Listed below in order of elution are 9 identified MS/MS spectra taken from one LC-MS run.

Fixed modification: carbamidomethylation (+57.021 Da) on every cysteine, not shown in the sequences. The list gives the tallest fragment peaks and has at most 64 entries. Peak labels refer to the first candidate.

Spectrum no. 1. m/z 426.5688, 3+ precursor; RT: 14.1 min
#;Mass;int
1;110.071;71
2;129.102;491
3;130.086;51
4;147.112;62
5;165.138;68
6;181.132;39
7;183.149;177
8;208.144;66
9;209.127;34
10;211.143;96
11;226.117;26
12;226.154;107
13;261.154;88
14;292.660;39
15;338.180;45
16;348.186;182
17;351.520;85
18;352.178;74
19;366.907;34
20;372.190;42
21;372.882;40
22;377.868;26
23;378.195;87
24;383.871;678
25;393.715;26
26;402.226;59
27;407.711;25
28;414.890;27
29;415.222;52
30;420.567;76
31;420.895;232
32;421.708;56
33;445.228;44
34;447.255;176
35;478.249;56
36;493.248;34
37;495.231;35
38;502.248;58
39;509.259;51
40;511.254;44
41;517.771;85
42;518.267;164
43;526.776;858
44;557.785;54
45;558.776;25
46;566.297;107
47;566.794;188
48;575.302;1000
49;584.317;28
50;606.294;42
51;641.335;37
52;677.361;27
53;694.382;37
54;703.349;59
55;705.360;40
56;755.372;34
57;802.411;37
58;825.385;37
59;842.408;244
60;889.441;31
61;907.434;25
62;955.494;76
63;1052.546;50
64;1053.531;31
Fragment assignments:
m/z 110.071: immonium H
m/z 129.102: y1-H2O
m/z 130.086: y1-NH3
m/z 147.112: y1
m/z 183.149: internal PL-CO
m/z 208.144: b2-H2O
m/z 209.127: b2-NH3
m/z 211.143: internal PL
m/z 226.154: b2
m/z 261.154: y2
m/z 292.660: y5++
m/z 348.186: y3
m/z 351.520: y10+++
m/z 378.195: y7++
m/z 383.871: y11+++
m/z 407.711: b8-NH3++
m/z 420.567: precursor-H2O+++
m/z 420.895: precursor-NH3+++
m/z 421.708: y8++
m/z 447.255: y4
m/z 478.249: y9++
m/z 517.771: y10-H2O++
m/z 518.267: y10-NH3++
m/z 526.776: y10++
m/z 557.785: b11-NH3++
m/z 566.297: b11++
m/z 566.794: y11-NH3++
m/z 575.302: y11++
m/z 584.317: y5
m/z 606.294: internal PLSNGH
m/z 641.335: y6
m/z 677.361: b7-NH3
m/z 694.382: b7
m/z 755.372: y7
m/z 825.385: y8-NH3
m/z 842.408: y8
m/z 955.494: y9
m/z 1052.546: y10
Match: KPPLSNGHVSNK (99%)
Mass error: -3.3 ppm

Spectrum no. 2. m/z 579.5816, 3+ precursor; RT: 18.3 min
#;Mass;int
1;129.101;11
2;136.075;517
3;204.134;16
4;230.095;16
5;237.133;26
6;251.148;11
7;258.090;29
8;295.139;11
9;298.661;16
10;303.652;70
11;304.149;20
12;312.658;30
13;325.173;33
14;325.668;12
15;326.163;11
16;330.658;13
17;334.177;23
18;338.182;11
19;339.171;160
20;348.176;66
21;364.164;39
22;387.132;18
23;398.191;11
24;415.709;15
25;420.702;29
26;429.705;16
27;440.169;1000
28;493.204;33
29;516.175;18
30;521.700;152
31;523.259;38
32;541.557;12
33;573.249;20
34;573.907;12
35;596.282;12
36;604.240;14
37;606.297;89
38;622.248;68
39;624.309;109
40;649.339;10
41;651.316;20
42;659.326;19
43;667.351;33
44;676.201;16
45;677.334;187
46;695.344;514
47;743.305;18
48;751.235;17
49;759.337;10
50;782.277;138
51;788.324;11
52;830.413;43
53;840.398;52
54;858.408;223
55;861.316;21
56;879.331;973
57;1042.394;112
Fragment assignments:
m/z 129.101: y1-H2O
m/z 136.075: immonium Y
m/z 204.134: y2
m/z 230.095: internal PC-CO
m/z 237.133: b2
m/z 258.090: internal PC
m/z 303.652: b6-H2O++
m/z 312.658: b6++
m/z 338.182: b3
m/z 339.171: b7-H2O++
m/z 348.176: b7++
m/z 364.164: y3
m/z 387.132: internal PCE
m/z 420.702: b8-H2O++
m/z 429.705: b8++
m/z 440.169: y7++
m/z 493.204: y4
m/z 516.175: internal PCEE
m/z 521.700: y8++
m/z 523.259: b5
m/z 573.907: precursor-NH3+++
m/z 604.240: y5-H2O
m/z 606.297: b6-H2O
m/z 622.248: y5
m/z 624.309: b6
m/z 667.351: a7
m/z 676.201: internal PCEEC
m/z 677.334: b7-H2O
m/z 695.344: b7
m/z 782.277: y6
m/z 830.413: a8
m/z 840.398: b8-H2O
m/z 858.408: b8
m/z 861.316: y7-H2O
m/z 879.331: y7
m/z 1042.394: y8
Match: VHTGQTAYPCEECGK (99%)
Mass error: -3.7 ppm

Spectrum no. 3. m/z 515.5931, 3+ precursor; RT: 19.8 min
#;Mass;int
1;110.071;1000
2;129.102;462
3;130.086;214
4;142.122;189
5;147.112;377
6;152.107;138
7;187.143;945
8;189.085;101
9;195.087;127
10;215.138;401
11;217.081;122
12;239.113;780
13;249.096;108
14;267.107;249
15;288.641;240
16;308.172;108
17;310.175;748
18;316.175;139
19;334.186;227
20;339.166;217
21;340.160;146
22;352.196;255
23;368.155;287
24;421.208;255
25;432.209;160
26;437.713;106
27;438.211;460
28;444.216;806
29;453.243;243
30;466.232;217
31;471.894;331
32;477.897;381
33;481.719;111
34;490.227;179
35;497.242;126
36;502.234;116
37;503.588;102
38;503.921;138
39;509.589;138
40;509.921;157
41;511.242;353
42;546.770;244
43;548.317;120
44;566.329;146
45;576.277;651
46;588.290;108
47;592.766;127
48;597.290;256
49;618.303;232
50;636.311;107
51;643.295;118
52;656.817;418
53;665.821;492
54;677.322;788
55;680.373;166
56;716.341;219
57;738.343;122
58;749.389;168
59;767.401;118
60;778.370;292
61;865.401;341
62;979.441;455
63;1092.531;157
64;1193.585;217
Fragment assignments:
m/z 110.071: immonium H
m/z 129.102: y1-H2O
m/z 130.086: y1-NH3
m/z 147.112: y1
m/z 187.143: a2
m/z 189.085: internal ST
m/z 215.138: b2
m/z 239.113: internal TH
m/z 249.096: internal HE-H2O
m/z 267.107: internal HE
m/z 288.641: y4++
m/z 310.175: y2
m/z 334.186: b3-H2O
m/z 339.166: y5++
m/z 340.160: internal THT
m/z 352.196: b3
m/z 368.155: internal THE
m/z 421.208: y3-H2O
m/z 444.216: y11+++
m/z 453.243: b4
m/z 477.897: y12+++
m/z 481.719: y8-NH3++
m/z 490.227: y8++
m/z 509.589: precursor-H2O+++
m/z 509.921: precursor-NH3+++
m/z 546.770: y9++
m/z 548.317: b5-H2O
m/z 566.329: b5
m/z 576.277: y4
m/z 588.290: y10-H2O++
m/z 597.290: y10++
m/z 618.303: b11++
m/z 656.817: y11-H2O++
m/z 665.821: y11++
m/z 677.322: y5
m/z 680.373: b6
m/z 716.341: y12++
m/z 749.389: b7-H2O
m/z 767.401: b7
m/z 778.370: y6
m/z 865.401: y7
m/z 979.441: y8
m/z 1092.531: y9
m/z 1193.585: y10
Match: LTHTLNSTTHEYK (99%)
Mass error: -3.6 ppm

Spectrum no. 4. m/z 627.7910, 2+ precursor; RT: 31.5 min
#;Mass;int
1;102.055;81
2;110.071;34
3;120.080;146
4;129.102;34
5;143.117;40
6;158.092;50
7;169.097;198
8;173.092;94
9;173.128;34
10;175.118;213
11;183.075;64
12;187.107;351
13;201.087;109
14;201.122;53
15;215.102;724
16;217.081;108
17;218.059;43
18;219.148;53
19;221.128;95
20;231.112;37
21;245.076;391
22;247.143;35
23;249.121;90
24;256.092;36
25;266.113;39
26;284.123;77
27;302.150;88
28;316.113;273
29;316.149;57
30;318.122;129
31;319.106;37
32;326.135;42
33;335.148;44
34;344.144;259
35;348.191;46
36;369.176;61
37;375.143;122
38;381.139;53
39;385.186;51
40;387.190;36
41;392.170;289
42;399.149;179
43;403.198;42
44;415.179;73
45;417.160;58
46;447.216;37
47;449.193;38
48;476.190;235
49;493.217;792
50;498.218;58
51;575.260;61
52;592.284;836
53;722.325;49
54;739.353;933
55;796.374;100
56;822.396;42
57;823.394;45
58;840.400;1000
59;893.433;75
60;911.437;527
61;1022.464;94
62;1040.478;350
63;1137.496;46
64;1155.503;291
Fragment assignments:
m/z 102.055: immonium E
m/z 120.080: immonium F
m/z 158.092: y1-NH3
m/z 173.092: internal AT
m/z 173.128: internal VT-CO
m/z 175.118: y1
m/z 183.075: internal EA-H2O
m/z 187.107: a2
m/z 201.087: internal EA
m/z 201.122: internal VT
m/z 215.102: b2
m/z 217.081: internal DE-CO
m/z 218.059: internal GC
m/z 219.148: internal FV-CO
m/z 221.128: internal TF-CO
m/z 231.112: internal TF-H2O
m/z 245.076: internal DE
m/z 247.143: internal FV
m/z 249.121: internal TF
m/z 316.113: internal DEA
m/z 316.149: a3
m/z 318.122: y2-NH3
m/z 319.106: internal TGC
m/z 326.135: b3-H2O
m/z 335.148: y2
m/z 344.144: b3
m/z 348.191: internal TFV
m/z 375.143: y3-NH3
m/z 392.170: y3
m/z 415.179: b4
m/z 417.160: internal DEAT
m/z 447.216: y8-H2O++
m/z 476.190: y4-NH3
m/z 493.217: y4
m/z 498.218: b5-H2O
m/z 575.260: y5-NH3
m/z 592.284: y5
m/z 722.325: y6-NH3
m/z 739.353: y6
m/z 822.396: y7-H2O
m/z 840.400: y7
m/z 893.433: y8-H2O
m/z 911.437: y8
m/z 1022.464: y9-H2O
m/z 1040.478: y9
m/z 1137.496: y10-H2O
m/z 1155.503: y10
Match: VDEATFVTGCR (99%)
Mass error: -2.9 ppm

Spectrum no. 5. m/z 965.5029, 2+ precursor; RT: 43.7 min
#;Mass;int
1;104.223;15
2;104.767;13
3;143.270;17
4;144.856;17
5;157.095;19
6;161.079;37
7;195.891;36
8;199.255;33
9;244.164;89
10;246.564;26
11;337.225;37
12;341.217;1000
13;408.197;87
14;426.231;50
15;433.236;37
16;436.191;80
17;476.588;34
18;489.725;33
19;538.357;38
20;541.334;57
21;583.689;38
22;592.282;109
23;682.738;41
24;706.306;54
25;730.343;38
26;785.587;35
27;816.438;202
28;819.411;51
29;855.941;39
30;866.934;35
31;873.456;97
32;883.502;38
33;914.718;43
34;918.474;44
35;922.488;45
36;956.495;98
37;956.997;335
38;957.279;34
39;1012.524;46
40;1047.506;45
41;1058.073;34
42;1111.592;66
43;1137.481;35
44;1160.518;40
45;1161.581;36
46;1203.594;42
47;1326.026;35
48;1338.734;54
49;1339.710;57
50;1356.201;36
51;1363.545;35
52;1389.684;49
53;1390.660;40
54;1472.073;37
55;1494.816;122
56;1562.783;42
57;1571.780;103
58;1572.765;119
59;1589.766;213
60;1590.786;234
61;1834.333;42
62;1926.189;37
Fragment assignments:
m/z 157.095: a2
m/z 244.164: y2
m/z 341.217: y3
m/z 408.197: a4
m/z 436.191: b4
m/z 541.334: y5
m/z 592.282: b6
m/z 730.343: b14-NH3++
m/z 816.438: y15++
m/z 819.411: b8
m/z 873.456: y16++
m/z 883.502: y8
m/z 918.474: b9
m/z 956.495: precursor-H2O++
m/z 956.997: precursor-NH3++
m/z 1012.524: y9
m/z 1047.506: b10
m/z 1111.592: y10
m/z 1161.581: b11
m/z 1338.734: y12
m/z 1389.684: b13
m/z 1494.816: y14
m/z 1571.780: b15-H2O
m/z 1572.765: b15-NH3
m/z 1589.766: b15
Match: SPNHGVNLVENLDSLPPK (99%)
Mass error: -2.2 ppm

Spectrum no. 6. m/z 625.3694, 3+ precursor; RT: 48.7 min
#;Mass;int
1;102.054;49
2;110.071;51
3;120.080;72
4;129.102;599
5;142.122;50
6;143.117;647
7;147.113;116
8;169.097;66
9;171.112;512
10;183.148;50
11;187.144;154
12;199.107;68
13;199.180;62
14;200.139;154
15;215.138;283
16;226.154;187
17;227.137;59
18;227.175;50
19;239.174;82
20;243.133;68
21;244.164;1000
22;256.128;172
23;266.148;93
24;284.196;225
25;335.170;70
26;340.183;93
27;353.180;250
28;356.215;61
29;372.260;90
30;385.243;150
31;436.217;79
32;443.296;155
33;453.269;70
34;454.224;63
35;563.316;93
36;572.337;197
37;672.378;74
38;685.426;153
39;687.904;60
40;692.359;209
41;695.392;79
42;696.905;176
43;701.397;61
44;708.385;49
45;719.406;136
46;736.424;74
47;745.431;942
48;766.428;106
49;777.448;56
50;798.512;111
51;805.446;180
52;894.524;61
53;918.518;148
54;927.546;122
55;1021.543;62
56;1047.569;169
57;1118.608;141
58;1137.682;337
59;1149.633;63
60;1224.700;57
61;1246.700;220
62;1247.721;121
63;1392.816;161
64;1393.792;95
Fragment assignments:
m/z 102.054: immonium E
m/z 129.102: y1-H2O
m/z 143.117: a2
m/z 147.113: y1
m/z 169.097: internal PA
m/z 171.112: b2
m/z 187.144: internal LT-CO
m/z 199.107: internal TP
m/z 199.180: internal LL-CO
m/z 200.139: internal AK
m/z 215.138: internal LT
m/z 226.154: y2-H2O
m/z 227.137: y2-NH3
m/z 227.175: internal LL
m/z 243.133: internal LE
m/z 244.164: y2
m/z 256.128: internal PAS
m/z 266.148: internal PPA
m/z 284.196: b3
m/z 340.183: internal PLE
m/z 353.180: internal PPAS
m/z 356.215: internal LEL
m/z 372.260: y3
m/z 385.243: b4
m/z 443.296: y4
m/z 453.269: internal PLEL
m/z 563.316: internal PPASPL
m/z 572.337: y5
m/z 685.426: y6
m/z 687.904: y13-H2O++
m/z 695.392: internal PLELLE
m/z 696.905: y13++
m/z 719.406: b8-H2O
m/z 736.424: y14-H2O++
m/z 745.431: y14++
m/z 798.512: y7
m/z 927.546: y8
m/z 1137.682: y10
Match: GLLTPPASPLELLEAKPK (99%)
Mass error: -3.2 ppm

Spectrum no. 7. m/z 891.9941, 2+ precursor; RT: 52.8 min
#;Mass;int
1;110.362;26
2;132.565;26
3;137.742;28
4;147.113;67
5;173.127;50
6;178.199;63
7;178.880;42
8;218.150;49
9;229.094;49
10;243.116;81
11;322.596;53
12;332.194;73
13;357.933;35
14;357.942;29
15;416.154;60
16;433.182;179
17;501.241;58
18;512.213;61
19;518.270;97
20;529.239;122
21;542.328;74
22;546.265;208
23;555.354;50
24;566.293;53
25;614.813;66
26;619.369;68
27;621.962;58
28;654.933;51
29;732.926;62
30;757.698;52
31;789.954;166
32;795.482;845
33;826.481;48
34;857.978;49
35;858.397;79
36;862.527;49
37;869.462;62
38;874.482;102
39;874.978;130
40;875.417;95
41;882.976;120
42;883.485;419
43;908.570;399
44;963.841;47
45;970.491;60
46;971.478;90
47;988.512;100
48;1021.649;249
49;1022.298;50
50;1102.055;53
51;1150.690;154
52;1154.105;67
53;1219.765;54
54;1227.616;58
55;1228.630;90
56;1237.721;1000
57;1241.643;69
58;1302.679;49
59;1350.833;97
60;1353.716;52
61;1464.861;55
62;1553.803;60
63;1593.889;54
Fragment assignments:
m/z 147.113: y1
m/z 218.150: y2
m/z 229.094: internal NN
m/z 332.194: y3
m/z 416.154: b4-NH3
m/z 433.182: b4
m/z 518.270: a5
m/z 529.239: b5-NH3
m/z 542.328: y5
m/z 546.265: b5
m/z 619.369: y11++
m/z 732.926: y13++
m/z 789.954: y14++
m/z 795.482: y7
m/z 858.397: b8-NH3
m/z 875.417: b8
m/z 882.976: precursor-H2O++
m/z 883.485: precursor-NH3++
m/z 908.570: y8
m/z 970.491: b9-H2O
m/z 971.478: b9-NH3
m/z 988.512: b9
m/z 1021.649: y9
m/z 1150.690: y10
m/z 1237.721: y11
m/z 1241.643: b11
m/z 1350.833: y12
m/z 1464.861: y13
Match: GFNNISELLPRPLNAK (99%)
Mass error: -2.9 ppm

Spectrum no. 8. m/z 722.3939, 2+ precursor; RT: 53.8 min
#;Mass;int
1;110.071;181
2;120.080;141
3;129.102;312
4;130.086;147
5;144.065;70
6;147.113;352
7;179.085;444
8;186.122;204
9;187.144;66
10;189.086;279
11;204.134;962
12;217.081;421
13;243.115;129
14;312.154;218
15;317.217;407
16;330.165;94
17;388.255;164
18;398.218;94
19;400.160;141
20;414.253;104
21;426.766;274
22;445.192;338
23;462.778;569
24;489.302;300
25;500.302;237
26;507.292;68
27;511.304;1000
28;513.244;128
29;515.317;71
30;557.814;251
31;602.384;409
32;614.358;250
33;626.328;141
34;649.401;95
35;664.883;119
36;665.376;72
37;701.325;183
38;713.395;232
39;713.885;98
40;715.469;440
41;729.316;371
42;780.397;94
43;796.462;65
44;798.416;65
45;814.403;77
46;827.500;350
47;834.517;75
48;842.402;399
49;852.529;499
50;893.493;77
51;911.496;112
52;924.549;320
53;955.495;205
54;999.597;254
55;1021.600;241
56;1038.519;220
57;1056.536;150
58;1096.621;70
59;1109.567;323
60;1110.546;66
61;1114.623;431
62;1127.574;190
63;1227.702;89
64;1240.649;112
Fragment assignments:
m/z 110.071: immonium H
m/z 120.080: immonium F
m/z 129.102: y1-H2O
m/z 130.086: y1-NH3
m/z 147.113: y1
m/z 186.122: y2-H2O
m/z 189.086: a2
m/z 204.134: y2
m/z 217.081: b2
m/z 312.154: b3-H2O
m/z 317.217: y3
m/z 330.165: b3
m/z 388.255: y4
m/z 398.218: internal FHL
m/z 400.160: internal DFH
m/z 426.766: y8++
m/z 445.192: b4
m/z 489.302: y5
m/z 500.302: y9++
m/z 511.304: internal FHLL
m/z 513.244: internal IDFH
m/z 557.814: y10++
m/z 602.384: y6
m/z 614.358: y11++
m/z 664.883: y12++
m/z 701.325: a6
m/z 713.395: precursor-H2O++
m/z 713.885: precursor-NH3++
m/z 715.469: y7
m/z 729.316: b6
m/z 814.403: a7
m/z 834.517: y8-H2O
m/z 842.402: b7
m/z 852.529: y8
m/z 955.495: b8
m/z 999.597: y9
m/z 1038.519: b9-H2O
m/z 1056.536: b9
m/z 1096.621: y10-H2O
m/z 1109.567: b10-H2O
m/z 1114.623: y10
m/z 1127.574: b10
m/z 1227.702: y11
m/z 1240.649: b11
Match: DTIDFHLLTALGK (99%)
Mass error: -2.5 ppm

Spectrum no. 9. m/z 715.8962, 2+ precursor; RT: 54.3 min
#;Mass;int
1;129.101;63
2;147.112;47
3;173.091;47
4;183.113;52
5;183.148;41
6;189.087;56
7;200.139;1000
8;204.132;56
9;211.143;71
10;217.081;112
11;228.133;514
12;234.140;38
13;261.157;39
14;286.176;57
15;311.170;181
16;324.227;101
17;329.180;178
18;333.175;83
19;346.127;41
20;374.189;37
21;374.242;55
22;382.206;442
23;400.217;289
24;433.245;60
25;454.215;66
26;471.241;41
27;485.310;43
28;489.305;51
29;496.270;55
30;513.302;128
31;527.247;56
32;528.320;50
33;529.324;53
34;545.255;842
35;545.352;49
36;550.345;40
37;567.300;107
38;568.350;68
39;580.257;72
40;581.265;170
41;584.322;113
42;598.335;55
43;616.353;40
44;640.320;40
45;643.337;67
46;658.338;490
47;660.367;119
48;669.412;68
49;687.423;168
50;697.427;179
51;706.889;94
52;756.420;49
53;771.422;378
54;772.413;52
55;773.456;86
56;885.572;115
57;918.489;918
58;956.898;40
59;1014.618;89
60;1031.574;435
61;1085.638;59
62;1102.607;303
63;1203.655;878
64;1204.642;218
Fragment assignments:
m/z 129.101: y1-H2O
m/z 147.112: y1
m/z 173.091: internal TA
m/z 183.148: internal LP-CO
m/z 200.139: a2
m/z 204.132: y2
m/z 211.143: internal LP
m/z 228.133: b2
m/z 261.157: internal IF
m/z 286.176: internal ITA
m/z 311.170: b3-H2O
m/z 324.227: internal ILP
m/z 329.180: b3
m/z 333.175: y3
m/z 374.242: internal IFI
m/z 382.206: b4-H2O
m/z 400.217: b4
m/z 433.245: internal TAIF
m/z 496.270: b5-NH3
m/z 513.302: b5
m/z 527.247: y5-H2O
m/z 545.255: y5
m/z 640.320: y6-H2O
m/z 643.337: b6-NH3
m/z 658.338: y6
m/z 660.367: b6
m/z 706.889: precursor-H2O++
m/z 756.420: b7-NH3
m/z 771.422: y7
m/z 773.456: b7
m/z 918.489: y8
m/z 1031.574: y9
m/z 1102.607: y10
m/z 1203.655: y11
Match: NITAIFILPDEGK (99%)
Mass error: -2.7 ppm

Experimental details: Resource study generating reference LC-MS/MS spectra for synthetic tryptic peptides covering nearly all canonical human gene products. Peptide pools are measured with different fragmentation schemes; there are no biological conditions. Conditions of this sample: run type: standard. MS2 fragmentation method: HCD. Source: synthetic peptides.